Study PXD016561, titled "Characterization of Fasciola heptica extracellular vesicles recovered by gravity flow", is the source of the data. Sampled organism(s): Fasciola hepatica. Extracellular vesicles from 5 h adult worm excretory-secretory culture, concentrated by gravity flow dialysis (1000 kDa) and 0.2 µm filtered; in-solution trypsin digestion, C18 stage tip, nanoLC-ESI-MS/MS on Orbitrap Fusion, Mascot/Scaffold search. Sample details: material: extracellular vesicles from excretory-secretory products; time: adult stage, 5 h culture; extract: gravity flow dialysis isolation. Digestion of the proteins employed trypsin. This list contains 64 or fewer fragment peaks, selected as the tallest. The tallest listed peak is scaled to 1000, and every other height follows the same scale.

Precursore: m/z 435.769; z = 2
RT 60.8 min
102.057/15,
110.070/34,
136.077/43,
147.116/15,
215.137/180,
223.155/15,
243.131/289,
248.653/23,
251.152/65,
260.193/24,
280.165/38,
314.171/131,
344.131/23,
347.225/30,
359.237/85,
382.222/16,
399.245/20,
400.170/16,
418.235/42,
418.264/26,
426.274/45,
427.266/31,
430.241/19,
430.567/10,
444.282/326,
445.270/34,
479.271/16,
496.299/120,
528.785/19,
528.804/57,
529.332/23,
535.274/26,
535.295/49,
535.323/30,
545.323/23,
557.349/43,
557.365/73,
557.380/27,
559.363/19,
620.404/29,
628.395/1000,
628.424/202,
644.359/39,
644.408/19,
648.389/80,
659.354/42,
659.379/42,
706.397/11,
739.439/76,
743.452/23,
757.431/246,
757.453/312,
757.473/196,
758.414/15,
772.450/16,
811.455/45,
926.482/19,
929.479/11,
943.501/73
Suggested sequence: IEALPSIK
Assignment confidence: 0.99
Mods: none
Chemical formula: C40H71N9O12
Calculated mass: 869.5222 Da
Matched intensity: 54%
Backbone bonds with an ion: 6 of 7
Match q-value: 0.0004
Assigned peaks:
215.137,a2
243.131,b2
260.193,y2
314.171,b3
347.225,y3
426.274,y4-H2O
444.282,y4
557.365,y5
628.395,y6
706.397,b7-H2O
739.439,y7-H2O
757.453,y7
Likely also present: HLIGNLYHLAR, charge 3, m/z 436.25; its peaks: y3 359.237, y4 496.299, b5 535.295, y5 659.354, y8 943.501